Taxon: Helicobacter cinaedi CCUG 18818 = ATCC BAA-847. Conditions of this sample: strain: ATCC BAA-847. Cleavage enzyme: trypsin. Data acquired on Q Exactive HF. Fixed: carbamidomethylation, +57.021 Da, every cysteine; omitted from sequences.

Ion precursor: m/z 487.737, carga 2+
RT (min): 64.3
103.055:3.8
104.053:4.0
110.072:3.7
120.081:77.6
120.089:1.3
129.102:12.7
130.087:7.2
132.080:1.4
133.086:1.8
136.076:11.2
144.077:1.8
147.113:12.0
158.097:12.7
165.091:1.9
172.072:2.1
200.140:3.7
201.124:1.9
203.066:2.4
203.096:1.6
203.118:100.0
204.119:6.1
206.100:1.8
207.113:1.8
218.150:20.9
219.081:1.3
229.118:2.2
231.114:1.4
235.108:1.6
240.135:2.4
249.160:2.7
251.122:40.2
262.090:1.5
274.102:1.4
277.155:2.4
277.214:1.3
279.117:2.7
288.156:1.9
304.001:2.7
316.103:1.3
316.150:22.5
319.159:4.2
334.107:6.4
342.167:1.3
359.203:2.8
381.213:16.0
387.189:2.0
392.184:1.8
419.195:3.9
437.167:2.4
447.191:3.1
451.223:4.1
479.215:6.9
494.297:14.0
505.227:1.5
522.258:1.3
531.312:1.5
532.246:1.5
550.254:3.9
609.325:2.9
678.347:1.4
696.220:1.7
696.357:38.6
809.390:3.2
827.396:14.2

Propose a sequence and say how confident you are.
FMSDLYAK 99%

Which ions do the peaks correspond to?
| m/z | ion |
|---|---|
| 147.113 | y1 +K |
| 218.150 | y2 +A |
| 381.213 | y3 +Y |
| 494.297 | y4 +L |
| 609.325 | y5 +D |
| 696.357 | y6 +S |
| 827.396 | y7 +M |
| 279.117 | b2 +FM |
| 129.102 | y1-H2O |
| 130.087 | y1-NH3 |
| 200.140 | y2-H2O |
| 201.124 | y2-NH3 |
| 678.347 | y6-H2O |
| 809.390 | y7-H2O |
| 251.122 | a2 |
| 203.066 | int(SD) |
| 207.113 | int(YA-CO) |
| 219.081 | int(MS) |
| 229.118 | int(DL) |
| 235.108 | int(YA) |
| 249.160 | int(LY-CO) |
| 277.155 | int(LY) |
| 316.150 | int(SDL) |
| 334.107 | int(MSD) |
| 392.184 | int(DLY) |
| 447.191 | int(MSDL) |
| 479.215 | int(SDLY) |
| 104.053 | immonium M |
| 120.081 | immonium F |
| 136.076 | immonium Y |